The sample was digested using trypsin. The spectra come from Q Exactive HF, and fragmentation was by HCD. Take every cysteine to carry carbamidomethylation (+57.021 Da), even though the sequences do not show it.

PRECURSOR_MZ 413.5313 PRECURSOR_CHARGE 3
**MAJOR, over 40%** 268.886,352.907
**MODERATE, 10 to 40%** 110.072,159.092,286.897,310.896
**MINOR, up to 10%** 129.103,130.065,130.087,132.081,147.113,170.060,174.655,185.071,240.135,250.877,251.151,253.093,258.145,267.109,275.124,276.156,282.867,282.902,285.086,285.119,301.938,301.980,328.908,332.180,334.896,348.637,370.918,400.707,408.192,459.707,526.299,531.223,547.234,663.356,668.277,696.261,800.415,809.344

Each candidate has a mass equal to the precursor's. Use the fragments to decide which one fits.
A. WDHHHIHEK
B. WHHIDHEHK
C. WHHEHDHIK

Answer A: WDHHHIHEK. b and y ions matched: 7 for A, 1 for B and 1 for C.

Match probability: 99%
Interpreted peaks:
110.07 → immonium H
129.10 → y1-H2O
130.09 → y1-NH3
147.11 → y1
159.09 → immonium W
258.15 → y2-H2O
276.16 → y2
332.18 → y5++
400.71 → y6++
526.30 → y4
663.36 → y5
800.42 → y6